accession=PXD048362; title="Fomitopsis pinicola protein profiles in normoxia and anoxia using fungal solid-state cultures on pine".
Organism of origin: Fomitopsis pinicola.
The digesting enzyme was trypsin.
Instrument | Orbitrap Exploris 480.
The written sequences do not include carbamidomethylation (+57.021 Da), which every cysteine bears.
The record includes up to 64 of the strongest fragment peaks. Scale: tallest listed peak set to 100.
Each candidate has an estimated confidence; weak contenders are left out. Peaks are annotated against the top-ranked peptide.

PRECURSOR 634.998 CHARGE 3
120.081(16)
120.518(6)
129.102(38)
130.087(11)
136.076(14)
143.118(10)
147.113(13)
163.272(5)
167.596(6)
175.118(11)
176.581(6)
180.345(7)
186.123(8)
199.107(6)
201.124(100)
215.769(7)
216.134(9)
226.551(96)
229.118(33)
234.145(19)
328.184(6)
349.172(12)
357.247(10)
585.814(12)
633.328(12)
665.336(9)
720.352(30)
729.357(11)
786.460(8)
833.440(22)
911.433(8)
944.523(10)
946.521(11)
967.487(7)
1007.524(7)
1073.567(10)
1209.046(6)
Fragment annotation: 147.113 = y1 +K, 234.145 = y2 +S, 349.172 = y3 +D, 720.352 = y7, 833.440 = y8 +L, 946.521 = y9 +I, 229.118 = b2 +DI, 328.184 = b3 +V, 129.102 = y1-H2O, 130.087 = y1-NH3, 216.134 = y2-H2O, 201.124 = a2, 186.123 = internal GK
Peptide: DIVDGKNSQILSNAVDSK (almost certain)
Theoretical neutral mass: 1901.9694 Da
Intensity explained: 51%
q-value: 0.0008
Measured neutral mass: 1901.972 Da
Stretches of unproven order: D1-I2, D4-Q9, S12-V15